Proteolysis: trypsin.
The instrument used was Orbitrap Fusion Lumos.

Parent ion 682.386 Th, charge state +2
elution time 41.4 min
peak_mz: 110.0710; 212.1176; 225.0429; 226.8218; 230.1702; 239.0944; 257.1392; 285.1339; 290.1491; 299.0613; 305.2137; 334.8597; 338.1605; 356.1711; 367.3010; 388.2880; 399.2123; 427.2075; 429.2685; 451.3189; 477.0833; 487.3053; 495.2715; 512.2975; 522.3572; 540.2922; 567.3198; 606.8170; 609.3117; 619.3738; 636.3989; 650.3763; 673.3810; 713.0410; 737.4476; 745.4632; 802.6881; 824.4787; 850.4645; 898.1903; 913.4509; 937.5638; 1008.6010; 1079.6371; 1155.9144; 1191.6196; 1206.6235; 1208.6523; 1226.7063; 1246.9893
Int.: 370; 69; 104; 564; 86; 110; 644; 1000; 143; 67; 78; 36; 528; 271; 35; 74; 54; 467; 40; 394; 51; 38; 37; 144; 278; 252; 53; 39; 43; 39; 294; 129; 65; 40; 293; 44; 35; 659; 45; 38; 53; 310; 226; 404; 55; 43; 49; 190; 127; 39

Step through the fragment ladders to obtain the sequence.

In neutral form, the 2+ precursor at m/z 682.386 has a mass of 1362.757 Da.

From a start of water plus a proton (19.018), the y ions read from the C-terminal end:
y1 451.3189: +432.3011 = K(+304.21)
y2 522.3572: +71.0383 = A
y3 636.3989: +114.0417 = N
y4 737.4476: +101.0487 = T
y5 824.4787: +87.0311 = S
y6 937.5638: +113.0851 = L/I
y7 1008.6010: +71.0372 = A
y8 1079.6371: +71.0361 = A
y9 1226.7063: +147.0692 = F
From the last y ion to the whole peptide (MH+): 137.06 = H

b series, read from the N-terminus, beginning at a proton (1.007):
b2 285.1339: +284.1266 = a gap consistent with F + H
b3 356.1711: +71.0372 = A
b4 427.2075: +71.0364 = A
b5 540.2922: +113.0847 = L/I
b? 913.4509: +373.1587 = an unread stretch
Subtract the last b ion from the whole peptide (MH+, less water): 432.30 = K(+304.21)

The spectrum is assigned to HFAALSTNAK(tmtpro), calculated mass 1362.758 Da. The steps do not tell L from I, so the letters chosen there are not shown by the ladders.

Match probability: 99%
Annotated peaks: 451.3189 = y1, 522.3572 = y2, 636.3989 = y3, 737.4476 = y4, 824.4787 = y5, 937.5638 = y6, 1008.6010 = y7, 1079.6371 = y8, 1226.7063 = y9, 285.1339 = b2, 356.1711 = b3, 427.2075 = b4, 540.2922 = b5, 913.4509 = b9, 619.3738 = y3-NH3, 338.1605 = b3-H2O, 609.3117 = b6-H2O, 257.1392 = a2, 399.2123 = a4, 512.2975 = a5, 673.3810 = precursor-H2O^2, 290.1491 = int FAA, 110.0710 = imm(H), 305.2137 = cleaved tag